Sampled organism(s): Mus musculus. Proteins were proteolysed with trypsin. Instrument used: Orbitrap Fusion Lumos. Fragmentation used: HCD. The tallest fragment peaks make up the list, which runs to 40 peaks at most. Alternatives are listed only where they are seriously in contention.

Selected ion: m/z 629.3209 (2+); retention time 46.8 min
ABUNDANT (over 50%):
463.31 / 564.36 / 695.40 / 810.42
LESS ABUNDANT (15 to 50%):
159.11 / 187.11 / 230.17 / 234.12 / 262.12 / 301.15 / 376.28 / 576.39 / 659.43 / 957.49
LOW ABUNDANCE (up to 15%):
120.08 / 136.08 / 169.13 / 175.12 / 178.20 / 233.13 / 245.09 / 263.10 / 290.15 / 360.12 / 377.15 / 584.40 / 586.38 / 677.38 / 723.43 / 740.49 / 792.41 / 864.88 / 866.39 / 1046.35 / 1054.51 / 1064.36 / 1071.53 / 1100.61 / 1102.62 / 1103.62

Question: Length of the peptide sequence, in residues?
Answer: The peptide has 9 residues.

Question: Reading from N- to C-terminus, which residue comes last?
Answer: The residue is lysine (K).

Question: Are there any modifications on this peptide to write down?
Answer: Yes - a TMT 6/10/11-plex tag on K9.

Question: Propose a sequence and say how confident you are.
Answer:
* SVNFDMTSK(+229.16) (near certain, 99%)

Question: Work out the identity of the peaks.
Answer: 463.31 -> y2, 564.36 -> y3, 810.42 -> y5, 695.40 -> y4, 159.11 -> a2, 376.28 -> y1, 230.17 -> whole tag, 187.11 -> b2, 957.49 -> y6, 234.12 -> internal NF-CO, 262.12 -> internal NF, 301.15 -> b3, 377.15 -> internal NFD, 1071.53 -> y7, 120.08 -> immonium F, 792.41 -> y5-H2O, 677.38 -> y4-H2O, 1054.51 -> y7-NH3, 263.10 -> internal FD

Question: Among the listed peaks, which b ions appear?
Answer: b2 and b3.

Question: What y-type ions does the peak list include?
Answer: y1, y2, y3, y4, y5, y6 and y7.

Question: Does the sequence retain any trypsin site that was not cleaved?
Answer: None present.

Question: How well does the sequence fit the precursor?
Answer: Theoretical m/z = 629.3210, thus error = -0.1 ppm.